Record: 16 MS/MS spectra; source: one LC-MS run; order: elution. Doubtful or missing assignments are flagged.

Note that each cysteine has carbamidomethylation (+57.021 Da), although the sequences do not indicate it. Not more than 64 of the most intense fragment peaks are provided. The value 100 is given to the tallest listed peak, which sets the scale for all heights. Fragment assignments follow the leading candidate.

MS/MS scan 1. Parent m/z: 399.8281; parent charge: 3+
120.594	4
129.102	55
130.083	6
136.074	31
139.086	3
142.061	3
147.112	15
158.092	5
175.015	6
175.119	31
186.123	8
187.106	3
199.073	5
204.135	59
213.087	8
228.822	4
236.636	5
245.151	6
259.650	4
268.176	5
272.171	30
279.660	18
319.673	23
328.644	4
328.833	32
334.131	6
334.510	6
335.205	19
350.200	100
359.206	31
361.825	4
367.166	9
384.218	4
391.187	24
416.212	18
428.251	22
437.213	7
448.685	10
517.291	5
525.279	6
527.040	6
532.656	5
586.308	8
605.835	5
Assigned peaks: 147.11 is y1, 204.14 is y2, 416.21 is y4, 129.10 is y1-H2O, 186.12 is y2-H2O, 187.11 is y2-NH3, 268.18 is b2-NH3, 517.29 is b4-H3PO4, 448.69 is b7-H3PO4++, 367.17 is precursor-H3PO4+++, 136.07 is Imm-Y
Interpretation: KRS(ph)YS(ph)PDGK (80%); KRSY(ph)S(ph)PDGK (15%)
From protein: Matrin-3 (MATR3, P43243)
Location: 594-602

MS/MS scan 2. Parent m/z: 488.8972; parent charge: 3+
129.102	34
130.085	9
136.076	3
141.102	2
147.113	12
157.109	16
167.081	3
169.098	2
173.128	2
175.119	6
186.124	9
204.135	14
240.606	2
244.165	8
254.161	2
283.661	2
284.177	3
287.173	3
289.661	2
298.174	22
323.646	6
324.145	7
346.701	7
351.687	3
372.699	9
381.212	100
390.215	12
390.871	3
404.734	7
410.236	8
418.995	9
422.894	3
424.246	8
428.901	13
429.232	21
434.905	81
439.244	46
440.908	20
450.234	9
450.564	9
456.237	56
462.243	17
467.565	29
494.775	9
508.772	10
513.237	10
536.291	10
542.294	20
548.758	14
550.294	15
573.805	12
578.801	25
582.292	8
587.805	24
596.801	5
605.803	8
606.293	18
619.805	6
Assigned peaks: 147.11 is y1, 204.14 is y2, 606.29 is y6, 254.16 is b2, 439.24 is b5, 298.17 is b6++, 346.70 is b7++, 129.10 is y1-H2O, 130.09 is y1-NH3, 186.12 is y2-H2O, 287.17 is y3-CH4SO, 542.29 is y6-CH4SO, 605.80 is y13-H3PO4++, 289.66 is b6-NH3++, 381.21 is b8-H3PO4++, 513.24 is b10-H2O++, 508.77 is b11-H3PO4++, 548.76 is b11-H2O++, 582.29 is b12-H3PO4++, 456.24 is precursor-H3PO4+++, 467.57 is precursor-CH4SO+++, 141.10 is int(PA-CO), 169.10 is int(PA), 536.29 is int(PAGGRP)
Interpretation: RPAGGRPS(ph)PSAM(ox)GK (99%)
Modified residues: phosphorylation on S8 and oxidation on M12
Formula: C56H98N21O21PS
Matched intensity: 54%
Bonds covered: 7 of 13
From protein: La-related protein 4B (LARP4B, Q92615)
Location: 711-724

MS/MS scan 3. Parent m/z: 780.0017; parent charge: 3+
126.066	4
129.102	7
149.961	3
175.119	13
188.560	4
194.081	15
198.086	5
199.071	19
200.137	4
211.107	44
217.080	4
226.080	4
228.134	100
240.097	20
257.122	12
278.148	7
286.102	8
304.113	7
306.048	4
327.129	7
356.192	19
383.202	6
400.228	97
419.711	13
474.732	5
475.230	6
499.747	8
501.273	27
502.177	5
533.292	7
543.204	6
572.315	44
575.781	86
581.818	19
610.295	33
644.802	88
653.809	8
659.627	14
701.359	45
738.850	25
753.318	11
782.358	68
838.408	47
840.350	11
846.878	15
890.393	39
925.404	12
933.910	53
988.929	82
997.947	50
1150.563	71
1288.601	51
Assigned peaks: 175.12 is y1, 400.23 is y4, 501.27 is y5, 572.32 is y6, 701.36 is y7, 838.41 is y8, 419.71 is y8++, 1150.56 is y11, 575.78 is y11++, 753.32 is y14++, 840.35 is y16++, 228.13 is b2, 356.19 is b3, 383.20 is y4-NH3, 278.15 is y6-NH3++, 474.73 is y9-H2O++, 475.23 is y9-NH3++, 610.30 is y12-H3PO4++, 653.81 is y13-H3PO4++, 211.11 is b2-NH3, 997.95 is b20-H3PO4++, 200.14 is a2, 199.07 is int(SE-H2O), 217.08 is int(SE), 257.12 is int(QQ), 286.10 is int(SSE-H2O), 304.11 is int(SSE)
Interpretation: VQQSSESSTSS(ph)PSQHEATPGAR (95%)
Modified residues: phosphorylation on S11
Formula: C89H145N30O42P
Matched intensity: 58%
Bonds covered: 11 of 21

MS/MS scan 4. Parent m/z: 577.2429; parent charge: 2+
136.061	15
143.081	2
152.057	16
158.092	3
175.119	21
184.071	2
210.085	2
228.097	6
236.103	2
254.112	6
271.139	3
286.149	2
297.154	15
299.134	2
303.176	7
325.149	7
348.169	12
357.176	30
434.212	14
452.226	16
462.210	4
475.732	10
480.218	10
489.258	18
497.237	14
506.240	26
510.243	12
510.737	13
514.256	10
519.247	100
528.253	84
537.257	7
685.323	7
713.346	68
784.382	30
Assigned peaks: 175.12 is y1, 303.18 is y2, 489.26 is y3, 713.35 is y5, 357.18 is y5++, 784.38 is y6, 158.09 is y1-NH3, 286.15 is y2-NH3, 348.17 is y5-H2O++, 434.21 is y7-H2O++, 480.22 is b5-H3PO4, 528.25 is precursor-H3PO4++
Interpretation: S(ph)TTAHSWQR (50%); STT(ph)AHSWQR (40%); ST(ph)TAHSWQR (10%)
From protein: G patch domain-containing protein 8 (GPATCH8, Q9UKJ3)
Location: 976-984

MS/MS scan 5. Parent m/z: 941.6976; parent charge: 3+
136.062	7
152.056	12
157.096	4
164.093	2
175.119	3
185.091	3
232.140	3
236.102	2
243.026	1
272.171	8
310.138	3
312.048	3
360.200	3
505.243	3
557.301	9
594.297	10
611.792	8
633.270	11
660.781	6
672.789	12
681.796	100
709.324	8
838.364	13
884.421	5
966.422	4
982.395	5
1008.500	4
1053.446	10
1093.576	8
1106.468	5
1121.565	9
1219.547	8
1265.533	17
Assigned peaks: 175.12 is y1, 232.14 is y2, 360.20 is y3, 594.30 is y5, 709.32 is y6, 838.36 is y7, 966.42 is y8, 1053.45 is y9, 1265.53 is y11, 633.27 is y11++, 681.80 is y12++, 672.79 is y12-H2O++, 310.14 is int(PPD)
Interpretation: GTSDSSSGNVSEGES(ph)PPDSQEDSFQGR (20%); GTSDS(ph)SSGNVSEGESPPDSQEDSFQGR (15%); GTS(ph)DSSSGNVSEGESPPDSQEDSFQGR (15%); GTSDSSSGNVS(ph)EGESPPDSQEDSFQGR (10%)

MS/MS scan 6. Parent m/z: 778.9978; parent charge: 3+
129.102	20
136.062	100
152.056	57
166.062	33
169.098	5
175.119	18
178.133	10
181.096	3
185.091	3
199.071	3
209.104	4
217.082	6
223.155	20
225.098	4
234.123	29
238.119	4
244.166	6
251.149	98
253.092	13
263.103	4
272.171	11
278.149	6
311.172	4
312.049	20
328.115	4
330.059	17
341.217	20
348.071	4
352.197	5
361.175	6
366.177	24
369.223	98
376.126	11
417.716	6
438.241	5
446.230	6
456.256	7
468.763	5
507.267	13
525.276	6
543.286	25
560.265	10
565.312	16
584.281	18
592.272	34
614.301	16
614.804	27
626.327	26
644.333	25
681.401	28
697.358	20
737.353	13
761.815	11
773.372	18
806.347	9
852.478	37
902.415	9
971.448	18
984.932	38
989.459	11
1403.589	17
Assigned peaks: 175.12 is y1, 272.17 is y2, 369.22 is y3, 456.26 is y4, 543.29 is y5, 644.33 is y6, 773.37 is y7, 902.42 is y8, 989.46 is y9, 251.15 is b2, 366.18 is b3, 626.33 is b5, 697.36 is b6, 417.72 is b7++, 352.20 is y3-NH3, 438.24 is y4-H2O, 525.28 is y5-H2O, 971.45 is y9-H2O, 1403.59 is y13-H3PO4, 806.35 is y15-H3PO4++, 560.27 is b10-H3PO4++, 223.16 is a2, 185.09 is int(SP), 199.07 is int(ES-H2O), 209.10 is int(AH), 217.08 is int(ES), 225.10 is int(HS), 253.09 is int(HD), 263.10 is int(DF)
Interpretation: LHDFLAHSS(ph)EESEETSSPPR (50%); LHDFLAHS(ph)SEESEETSSPPR (40%); LHDFLAHSSEES(ph)EETSSPPR (10%)
From protein: Transcriptional regulator ATRX (ATRX, P46100)
Location: 18-37

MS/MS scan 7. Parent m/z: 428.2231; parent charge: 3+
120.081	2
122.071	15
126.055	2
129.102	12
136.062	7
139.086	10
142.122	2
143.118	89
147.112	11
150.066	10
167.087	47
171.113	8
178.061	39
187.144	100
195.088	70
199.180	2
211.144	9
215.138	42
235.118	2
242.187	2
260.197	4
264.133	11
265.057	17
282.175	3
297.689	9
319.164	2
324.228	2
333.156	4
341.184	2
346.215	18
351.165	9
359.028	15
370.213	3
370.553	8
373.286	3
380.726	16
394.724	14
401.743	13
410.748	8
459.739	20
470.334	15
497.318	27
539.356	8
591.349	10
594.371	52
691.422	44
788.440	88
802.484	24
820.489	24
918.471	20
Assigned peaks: 147.11 is y1, 260.20 is y2, 373.29 is y3, 187.14 is y3++, 470.33 is y4, 918.47 is y8, 459.74 is y8++, 171.11 is b2, 129.10 is y1-H2O, 242.19 is y2-H2O, 539.36 is y5-H3PO4, 820.49 is y8-H3PO4, 410.75 is y8-H3PO4++, 143.12 is a2, 324.23 is int(PLL)
Interpretation: GLGHPPSS(ph)PLLK (75%); GLGHPPS(ph)SPLLK (25%)
From protein: Protein Wiz (WIZ, O95785)
Location: 976-987

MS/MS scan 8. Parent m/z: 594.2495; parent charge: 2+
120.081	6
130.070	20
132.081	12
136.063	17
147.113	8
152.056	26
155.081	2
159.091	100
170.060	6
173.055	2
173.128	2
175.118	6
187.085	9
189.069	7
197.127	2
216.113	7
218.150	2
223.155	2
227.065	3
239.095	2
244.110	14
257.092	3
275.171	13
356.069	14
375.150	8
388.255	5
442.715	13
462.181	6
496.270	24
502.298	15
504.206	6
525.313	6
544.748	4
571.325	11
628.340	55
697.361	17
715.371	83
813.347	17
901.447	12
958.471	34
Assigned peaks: 147.11 is y1, 218.15 is y2, 275.17 is y3, 388.26 is y4, 502.30 is y6, 813.35 is y9, 189.07 is b2, 375.15 is b3, 462.18 is b4, 628.34 is y8-H3PO4, 715.37 is y9-H3PO4, 901.45 is y10-H3PO4, 958.47 is y11-H3PO4, 159.09 is Imm-W
Interpretation: MGWSGS(ph)GGLGAK (99%)
Modified residues: phosphorylation on S6
Formula: C47H75N14O18PS
Matched intensity: 61%
Bonds covered: 8 of 11
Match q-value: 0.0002
From protein: Calcium homeostasis endoplasmic reticulum protein (CHERP, Q8IWX8)
Location: 852-863

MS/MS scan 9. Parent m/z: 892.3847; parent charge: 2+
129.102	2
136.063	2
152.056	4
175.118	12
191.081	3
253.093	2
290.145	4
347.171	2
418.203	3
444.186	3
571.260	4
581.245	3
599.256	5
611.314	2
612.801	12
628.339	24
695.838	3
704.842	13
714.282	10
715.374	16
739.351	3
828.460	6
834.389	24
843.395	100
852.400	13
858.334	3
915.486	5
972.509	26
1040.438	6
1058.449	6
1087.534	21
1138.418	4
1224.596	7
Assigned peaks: 175.12 is y1, 290.15 is y2, 418.20 is y3, 628.34 is y5, 715.37 is y6, 828.46 is y7, 915.49 is y8, 972.51 is y9, 1087.53 is y10, 1224.60 is y11, 612.80 is y11++, 704.84 is y13++, 611.31 is y5-NH3, 695.84 is y13-H2O++, 739.35 is y14-H3PO4++, 191.08 is b2-H2O, 599.26 is b6-H3PO4, 714.28 is b7-H3PO4, 858.33 is b9-H3PO4, 1058.45 is b11-H3PO4, 1138.42 is b11-H2O, 843.40 is precursor-H3PO4++, 253.09 is int(HD)
Interpretation: (pyro)-QPS(ph)PSHDGSLSPLQDR (90%); (pyro)-QPSPS(ph)HDGSLSPLQDR (10%)
Modified residues: cyclisation to pyroglutamate on the N-terminus and phosphorylation on S3
Formula: C71H111N22O30P
Matched intensity: 82%
Bonds covered: 11 of 15
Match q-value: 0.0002
From protein: Protein phosphatase 1 regulatory subunit 14A (PPP1R14A, Q96A00)
Location: 126-141

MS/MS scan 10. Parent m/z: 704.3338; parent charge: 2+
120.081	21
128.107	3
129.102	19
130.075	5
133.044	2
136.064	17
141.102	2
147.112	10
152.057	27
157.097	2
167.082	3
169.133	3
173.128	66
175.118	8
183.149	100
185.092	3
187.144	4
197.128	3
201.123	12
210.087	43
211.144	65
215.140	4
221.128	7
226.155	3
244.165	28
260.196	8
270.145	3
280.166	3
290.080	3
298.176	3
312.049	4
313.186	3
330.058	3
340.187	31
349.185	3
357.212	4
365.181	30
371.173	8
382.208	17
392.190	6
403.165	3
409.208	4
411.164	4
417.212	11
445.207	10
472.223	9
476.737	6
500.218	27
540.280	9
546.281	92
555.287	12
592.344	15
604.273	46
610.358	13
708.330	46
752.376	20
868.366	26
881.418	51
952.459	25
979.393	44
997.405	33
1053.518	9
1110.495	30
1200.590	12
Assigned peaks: 147.11 is y1, 244.17 is y2, 411.16 is y3, 708.33 is y6, 868.37 is y7, 997.41 is y8, 1110.50 is y9, 604.27 is y10++, 201.12 is b2, 298.18 is b3, 129.10 is y1-H2O, 226.16 is y2-H2O, 313.19 is y3-H3PO4, 610.36 is y6-H3PO4, 979.39 is y8-H2O, 555.29 is y10-H3PO4++, 280.17 is b3-H2O, 173.13 is a2, 340.19 is int(PLE), 371.17 is int(CPL), 403.17 is int(LEC), 500.22 is int(PLEC), 133.04 is Imm-C(cam)
Interpretation: SIPLECPLSS(ph)PK (99%)
Modified residues: phosphorylation on S10
Formula: C58H99N14O22PS
Matched intensity: 41%
Bonds covered: 8 of 11
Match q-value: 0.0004
From protein: A-kinase anchor protein 1, mitochondrial (AKAP1, Q92667)
Location: 142-153

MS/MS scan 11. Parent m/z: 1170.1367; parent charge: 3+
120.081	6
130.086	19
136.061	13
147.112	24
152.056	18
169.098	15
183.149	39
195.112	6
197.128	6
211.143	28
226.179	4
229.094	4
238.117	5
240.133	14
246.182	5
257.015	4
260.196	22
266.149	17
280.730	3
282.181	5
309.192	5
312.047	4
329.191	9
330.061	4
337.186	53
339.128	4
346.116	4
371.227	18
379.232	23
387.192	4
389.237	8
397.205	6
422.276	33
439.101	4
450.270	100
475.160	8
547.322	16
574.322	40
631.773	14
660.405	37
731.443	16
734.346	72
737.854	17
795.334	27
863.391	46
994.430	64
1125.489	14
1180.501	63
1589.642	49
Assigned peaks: 147.11 is y1, 260.20 is y2, 389.24 is y3, 574.32 is y5, 734.35 is y6, 863.39 is y7, 994.43 is y8, 1180.50 is y10, 211.14 is b2, 379.23 is b4, 450.27 is b5, 547.32 is b6, 660.41 is b7, 731.44 is b8, 130.09 is y1-NH3, 371.23 is y3-H2O, 183.15 is a2, 422.28 is a5, 169.10 is int(PA), 195.11 is int(PP), 229.09 is int(NN), 240.13 is int(PAA), 266.15 is int(PPA), 282.18 is int(API), 337.19 is int(PPAA), 346.12 is int(CGQ), 397.21 is int(PIAD), 475.16 is int(ECGQ)
Interpretation: LPPAAPIADSENNNSTMAS(ph)AS(ph)EGEMECGQELK (30%); LPPAAPIADS(ph)ENNNSTMAS(ph)ASEGEMECGQELK (10%); LPPAAPIADS(ph)ENNNSTMASAS(ph)EGEMECGQELK (10%); LPPAAPIADSENNNST(ph)MAS(ph)ASEGEMECGQELK (10%)

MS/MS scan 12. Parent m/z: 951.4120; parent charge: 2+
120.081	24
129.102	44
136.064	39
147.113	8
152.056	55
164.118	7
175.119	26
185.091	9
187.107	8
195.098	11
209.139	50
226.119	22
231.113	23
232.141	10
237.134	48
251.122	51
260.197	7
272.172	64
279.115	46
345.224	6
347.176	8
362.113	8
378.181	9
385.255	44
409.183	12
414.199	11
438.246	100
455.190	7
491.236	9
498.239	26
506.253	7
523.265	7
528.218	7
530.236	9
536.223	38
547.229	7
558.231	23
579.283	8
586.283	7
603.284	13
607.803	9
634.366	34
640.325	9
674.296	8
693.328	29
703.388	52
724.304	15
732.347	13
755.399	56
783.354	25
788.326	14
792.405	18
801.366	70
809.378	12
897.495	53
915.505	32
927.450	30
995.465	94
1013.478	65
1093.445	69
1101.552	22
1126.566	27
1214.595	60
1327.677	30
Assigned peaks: 175.12 is y1, 272.17 is y2, 536.22 is y4, 732.35 is y6, 1093.45 is y9, 547.23 is y9++, 279.12 is b2, 378.18 is b3, 809.38 is b8, 438.25 is y4-H3PO4, 634.37 is y6-H3PO4, 801.37 is y7-H3PO4, 995.47 is y9-H3PO4, 498.24 is y9-H3PO4++, 251.12 is a2, 362.11 is int(PPS(ph)), 558.23 is int(PPS(ph)PV), 120.08 is Imm-F
Interpretation: MFVSSSGLPPS(ph)PVPS(ph)PR (95%)
Modified residues: phosphorylation on S11 and phosphorylation on S15
Formula: C78H126N20O29P2S
Matched intensity: 40%
Bonds covered: 7 of 16
From protein: PABIR family member 2 (PABIR2, Q7Z309)
Location: 127-143

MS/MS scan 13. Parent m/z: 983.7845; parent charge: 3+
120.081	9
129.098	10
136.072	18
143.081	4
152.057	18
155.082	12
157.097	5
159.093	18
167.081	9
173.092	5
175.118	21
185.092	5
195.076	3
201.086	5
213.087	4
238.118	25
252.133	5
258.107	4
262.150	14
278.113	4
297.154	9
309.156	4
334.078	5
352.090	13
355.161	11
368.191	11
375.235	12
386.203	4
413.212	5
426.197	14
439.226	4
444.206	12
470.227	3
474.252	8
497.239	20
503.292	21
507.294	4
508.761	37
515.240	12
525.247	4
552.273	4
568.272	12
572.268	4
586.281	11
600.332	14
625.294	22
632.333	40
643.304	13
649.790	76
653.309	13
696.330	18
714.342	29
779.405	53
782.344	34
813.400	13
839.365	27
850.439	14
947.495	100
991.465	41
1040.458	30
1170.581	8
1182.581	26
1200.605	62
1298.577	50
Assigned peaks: 175.12 is y1, 262.15 is y2, 375.24 is y3, 503.29 is y4, 632.33 is y5, 779.41 is y6, 850.44 is y7, 947.50 is y8, 474.25 is y8++, 1298.58 is y11, 649.79 is y11++, 1040.46 is y19++, 444.21 is b5, 515.24 is b6, 586.28 is b7, 643.30 is b8, 714.34 is b9, 813.40 is b10, 508.76 is y9-H3PO4++, 552.27 is y10-H3PO4++, 1200.61 is y11-H3PO4, 991.47 is y19-H3PO4++, 213.09 is b2-H2O, 355.16 is b4-H2O, 426.20 is b5-H2O, 497.24 is b6-H2O, 568.27 is b7-H2O, 625.29 is b8-H2O, 696.33 is b9-H2O, 143.08 is int(AA), 155.08 is int(GP), 157.10 is int(VG), 167.08 is int(PS-H2O), 173.09 is int(TA), 185.09 is int(PS), 201.09 is int(AE), 252.13 is int(GPP), 258.11 is int(EQ), 309.16 is int(GPPG), 334.08 is int(PSS(ph)-H2O), 352.09 is int(PSS(ph)), 525.25 is int(PPGSW), 120.08 is Imm-F, 159.09 is Imm-W
Interpretation: ETAAAAAGAVGPPGSWGAEPSS(ph)PAFEQLSR (90%); ETAAAAAGAVGPPGSWGAEPS(ph)SPAFEQLSR (5%)
Modified residues: phosphorylation on S22
Formula: C125H190N35O46P
Matched intensity: 78%
Bonds covered: 16 of 29
From protein: Histone-lysine N-methyltransferase 2D (KMT2D, O14686)
Location: 2705-2734

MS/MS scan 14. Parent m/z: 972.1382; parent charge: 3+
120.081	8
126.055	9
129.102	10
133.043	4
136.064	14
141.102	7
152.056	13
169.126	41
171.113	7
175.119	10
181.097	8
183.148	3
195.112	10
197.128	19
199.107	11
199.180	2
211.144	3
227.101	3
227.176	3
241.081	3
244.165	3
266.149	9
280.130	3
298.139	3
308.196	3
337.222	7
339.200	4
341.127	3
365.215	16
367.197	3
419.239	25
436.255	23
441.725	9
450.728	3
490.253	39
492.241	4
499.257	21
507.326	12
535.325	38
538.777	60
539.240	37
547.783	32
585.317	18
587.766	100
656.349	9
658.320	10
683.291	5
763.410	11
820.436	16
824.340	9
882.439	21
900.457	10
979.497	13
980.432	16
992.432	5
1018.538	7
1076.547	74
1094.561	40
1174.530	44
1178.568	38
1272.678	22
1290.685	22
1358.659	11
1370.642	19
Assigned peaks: 175.12 is y1, 419.24 is y3, 683.29 is y5, 980.43 is y8, 539.24 is y9++, 1174.53 is y10, 587.77 is y10++, 1370.64 is y12, 197.13 is b2, 535.33 is b5, 763.41 is b7, 820.44 is b8, 1018.54 is b10, 1178.57 is b11, 585.32 is y5-H3PO4, 656.35 is y6-H3PO4, 882.44 is y8-H3PO4, 441.73 is y8-H3PO4++, 979.50 is y9-H3PO4, 490.25 is y9-H3PO4++, 1076.55 is y10-H3PO4, 538.78 is y10-H3PO4++, 1272.68 is y12-H3PO4, 900.46 is b9-NH3, 1358.66 is b13-H2O, 507.33 is a5, 171.11 is int(PT-CO), 181.10 is int(PT-H2O), 183.15 is int(PL-CO), 195.11 is int(PP), 199.11 is int(PT), 211.14 is int(PL), 227.10 is int(PE), 266.15 is int(PAP), 280.13 is int(PEA-H2O), 298.14 is int(PEA), 308.20 is int(PPL), 339.20 is int(PLQ), 365.22 is int(PAPV), 367.20 is int(PTPA), 436.26 is int(PPLQ), 492.24 is int(PPPEA), 120.08 is Imm-F, 133.04 is Imm-C(cam)
Interpretation: VPPLQPMGPTCPTPAPVPPPEAPS(ph)PFR (99%)
Modified residues: phosphorylation on S24
Formula: C130H201N32O38PS2
Matched intensity: 76%
Bonds covered: 13 of 26
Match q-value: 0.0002
From protein: Proline-, glutamic acid- and leucine-rich protein 1 (PELP1, Q8IZL8)
Location: 635-661

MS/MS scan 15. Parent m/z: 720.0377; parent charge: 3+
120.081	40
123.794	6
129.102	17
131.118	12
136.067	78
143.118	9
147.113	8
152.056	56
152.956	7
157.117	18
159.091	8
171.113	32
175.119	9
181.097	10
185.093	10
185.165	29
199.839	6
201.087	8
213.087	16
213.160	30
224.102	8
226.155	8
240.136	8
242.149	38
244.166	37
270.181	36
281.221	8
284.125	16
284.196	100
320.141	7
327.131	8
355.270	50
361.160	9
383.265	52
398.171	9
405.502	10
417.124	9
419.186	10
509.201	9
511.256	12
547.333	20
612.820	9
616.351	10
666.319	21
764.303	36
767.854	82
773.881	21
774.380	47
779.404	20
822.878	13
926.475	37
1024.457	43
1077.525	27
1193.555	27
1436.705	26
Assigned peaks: 147.11 is y1, 244.17 is y2, 764.30 is y6, 1024.46 is y8, 767.85 is y14++, 171.11 is b2, 284.20 is b3, 383.27 is b4, 129.10 is y1-H2O, 226.16 is y2-H2O, 666.32 is y6-H3PO4, 779.40 is y7-H3PO4, 926.48 is y8-H3PO4, 612.82 is y12-H3PO4++, 1436.71 is y14-H3PO4, 822.88 is y15-H2O++, 143.12 is a2, 355.27 is a4, 185.09 is int(PD-CO), 185.17 is int(LV-CO), 213.09 is int(PD), 213.16 is int(LV), 242.15 is int(LQ), 270.18 is int(GLV), 284.13 is int(PDA), 398.17 is int(PDAGG), 120.08 is Imm-F
Interpretation: LGLVLQPDAGGLFLSHES(ph)PK (90%); LGLVLQPDAGGLFLS(ph)HESPK (5%)
Modified residues: phosphorylation on S18
Formula: C95H153N24O31P
Matched intensity: 64%
Bonds covered: 8 of 19
From protein: Zinc finger protein 40 (HIVEP1, P15822)
Location: 462-481

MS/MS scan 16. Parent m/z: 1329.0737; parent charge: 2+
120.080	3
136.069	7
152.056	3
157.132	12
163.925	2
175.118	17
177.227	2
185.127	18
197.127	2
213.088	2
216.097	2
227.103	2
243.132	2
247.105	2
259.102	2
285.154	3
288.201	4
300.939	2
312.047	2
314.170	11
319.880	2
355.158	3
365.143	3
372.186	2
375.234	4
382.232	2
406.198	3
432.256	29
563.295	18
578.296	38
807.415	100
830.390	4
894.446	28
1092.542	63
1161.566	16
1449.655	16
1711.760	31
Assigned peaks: 175.12 is y1, 288.20 is y2, 375.23 is y3, 432.26 is y4, 563.30 is y5, 807.42 is y7, 894.45 is y8, 1092.54 is y10, 185.13 is b2, 314.17 is b3, 1161.57 is y11-H3PO4, 1449.66 is y13-H3PO4, 1711.76 is y15-H3PO4, 157.13 is a2, 243.13 is int(LE), 259.10 is int(SNG), 285.15 is int(NGI), 365.14 is int(YSN), 372.19 is int(SNGI), 406.20 is int(LEY), 120.08 is Imm-F
Interpretation: ALEYSNGIFDCQS(ph)PTSPFMGSLR (99%)
Modified residues: phosphorylation on S13
Formula: C112H170N29O40PS2
Matched intensity: 83%
Bonds covered: 10 of 22
From protein: Liprin-beta-1 (PPFIBP1, Q86W92)
Location: 25-47

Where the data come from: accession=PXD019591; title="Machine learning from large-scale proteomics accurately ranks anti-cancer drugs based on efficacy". The sample derives from Homo sapiens. Experimental condition: material: cancer cell line. Digested with trypsin. Acquisition was done on Q Exactive Plus.